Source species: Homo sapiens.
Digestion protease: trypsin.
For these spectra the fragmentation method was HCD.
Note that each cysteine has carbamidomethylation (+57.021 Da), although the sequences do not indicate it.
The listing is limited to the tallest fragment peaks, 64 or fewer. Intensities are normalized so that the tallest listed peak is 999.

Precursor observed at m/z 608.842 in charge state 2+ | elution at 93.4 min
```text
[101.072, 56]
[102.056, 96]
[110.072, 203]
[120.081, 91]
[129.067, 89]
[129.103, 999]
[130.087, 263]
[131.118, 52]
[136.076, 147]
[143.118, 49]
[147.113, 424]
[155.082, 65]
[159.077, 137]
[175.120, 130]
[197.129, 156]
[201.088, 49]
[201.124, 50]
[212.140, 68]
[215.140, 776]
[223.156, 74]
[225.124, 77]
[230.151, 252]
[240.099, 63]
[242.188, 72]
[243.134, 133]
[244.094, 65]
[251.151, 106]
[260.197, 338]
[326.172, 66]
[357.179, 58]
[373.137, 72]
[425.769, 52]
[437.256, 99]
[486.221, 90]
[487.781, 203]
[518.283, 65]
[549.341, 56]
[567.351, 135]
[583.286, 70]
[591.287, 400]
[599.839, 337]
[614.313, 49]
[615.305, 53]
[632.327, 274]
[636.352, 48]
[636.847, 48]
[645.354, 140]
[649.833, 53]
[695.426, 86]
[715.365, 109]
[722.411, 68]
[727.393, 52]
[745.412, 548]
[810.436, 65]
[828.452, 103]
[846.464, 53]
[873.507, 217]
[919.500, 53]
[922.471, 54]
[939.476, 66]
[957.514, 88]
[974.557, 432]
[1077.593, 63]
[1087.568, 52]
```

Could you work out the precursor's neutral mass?
1215.669 Da, the result of (m/z minus 1.00728) times 2.

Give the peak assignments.
129.10 is y1-H2O+, 215.14 is a2+, 745.41 is y6+, 974.56 is y8+, 147.11 is y1+, 260.20 is y2+, 599.84 is precursor-H2O++, 632.33 is y5+, 130.09 is y1-NH3+, 230.15 is internal TK, 873.51 is y7+, 487.78 is y8++, 567.35 is b5-H2O+, 243.13 is b2+, 828.45 is b7+, 437.26 is y7++, 102.06 is a1+, 486.22 is internal LNEE, 225.12 is b2-H2O+, 373.14 is internal NEE, 242.19 is y2-H2O+, 212.14 is internal TK-H2O, 326.17 is b3-H2O+, 939.48 is b8-H2O+, 518.28 is y4+, 244.09 is internal NE, 810.44 is b7-H2O+, 357.18 is internal LNE, 615.31 is y5-NH3+, 614.31 is y5-H2O+

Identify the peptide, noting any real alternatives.
1. EITKLNEELK	confident